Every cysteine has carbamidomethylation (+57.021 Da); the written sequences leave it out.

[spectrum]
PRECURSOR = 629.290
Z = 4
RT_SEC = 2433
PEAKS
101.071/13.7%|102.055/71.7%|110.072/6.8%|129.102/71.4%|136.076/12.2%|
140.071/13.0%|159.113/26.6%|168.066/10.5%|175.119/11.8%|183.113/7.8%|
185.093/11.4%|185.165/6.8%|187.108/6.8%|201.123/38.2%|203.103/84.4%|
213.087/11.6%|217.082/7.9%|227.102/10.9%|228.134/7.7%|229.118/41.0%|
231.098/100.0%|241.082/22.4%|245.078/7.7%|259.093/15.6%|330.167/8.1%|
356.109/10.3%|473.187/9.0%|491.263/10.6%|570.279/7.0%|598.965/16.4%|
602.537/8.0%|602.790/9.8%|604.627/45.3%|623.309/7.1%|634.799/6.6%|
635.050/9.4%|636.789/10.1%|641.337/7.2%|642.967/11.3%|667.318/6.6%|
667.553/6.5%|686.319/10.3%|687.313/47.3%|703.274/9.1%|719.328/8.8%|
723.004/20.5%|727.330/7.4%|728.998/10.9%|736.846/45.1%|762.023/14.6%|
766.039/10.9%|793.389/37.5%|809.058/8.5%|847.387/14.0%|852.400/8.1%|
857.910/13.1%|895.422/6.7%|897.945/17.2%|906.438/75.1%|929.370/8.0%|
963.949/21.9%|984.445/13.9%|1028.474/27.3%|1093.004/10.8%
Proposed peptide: TEVEEDPELVTCKHQCQQQR (confidence 99%)
Modified residues: only the fixed ones
Elemental formula: C101H164N32O39S2
Calculated mass: 2513.1275 Da
Peptide ends: one end was not made by the enzyme
Residues the ladder does not order: T1-E2, C12-K13, C16-Q19
Fragment annotation: 231.098 [b2]; 203.103 [a2]; 906.438 [y14++]; 102.055 [immonium E]; 687.313 [y10++]; 604.627 [y14+++]; 736.846 [y11++]; 229.118 [int. EV]; 201.123 [int. VT]; 793.389 [y12++]; 1028.474 [y16++]; 241.082 [int. EE-H2O]; 963.949 [y15++]; 259.093 [int. EE]; 762.023 [y18+++]; 847.387 [y6]; 984.445 [y7]; 101.071 [immonium Q]; 857.910 [y13++]; 175.119 [y1]; 213.087 [b2-H2O]; 642.967 [y15+++]; 227.102 [int. PE]; 728.998 [y17+++]; 1093.004 [y17++]; 636.789 [y9++]; 703.274 [b6]; 473.187 [int. VEED]; 719.328 [y5]; 330.167 [b3]; 929.370 [b8]; 217.082 [int. ED-CO]; 183.113 [int. VT-H2O]; 245.078 [int. ED]; 110.072 [immonium H]

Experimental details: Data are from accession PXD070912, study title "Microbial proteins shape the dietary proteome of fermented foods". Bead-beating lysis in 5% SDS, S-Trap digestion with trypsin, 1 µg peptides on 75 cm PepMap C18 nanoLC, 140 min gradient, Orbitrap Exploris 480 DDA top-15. Experimental condition: material: tempeh; extract: SDS lysate, S-Trap tryptic peptides. For digestion, trypsin was used. Peptides were fragmented with HCD and the spectra were recorded on Orbitrap Exploris 480.